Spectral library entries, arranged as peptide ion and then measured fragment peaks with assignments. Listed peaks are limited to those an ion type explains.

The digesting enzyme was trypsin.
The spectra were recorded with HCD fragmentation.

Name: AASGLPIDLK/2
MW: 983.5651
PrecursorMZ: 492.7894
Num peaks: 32
115.087 880 a2
129.103 253 y1-18
130.087 79 y1-17
143.082 620 b2
143.118 30 internal GL-28
145.062 35 internal SG
147.113 209 y1
159.077 44 internal AS
171.114 45 internal GL
183.150 181 internal LP-28
211.145 148 internal LP
230.115 36 b3
240.136 83 internal SGL-18
242.189 34 y2-18
258.146 83 internal SGL
260.197 262 y2
268.167 27 internal GLP
269.126 107 b4-18
287.137 68 b4
293.186 80 y5^2
326.172 665 internal PID
329.184 57 internal ASGL
375.224 252 y3
382.211 69 b5-18
439.257 192 internal LPID
488.313 34 y4
567.351 66 y5-18
585.363 999 y5
698.449 79 y6
755.471 145 y7
842.498 326 y8
913.545 28 y9
How sure: 99%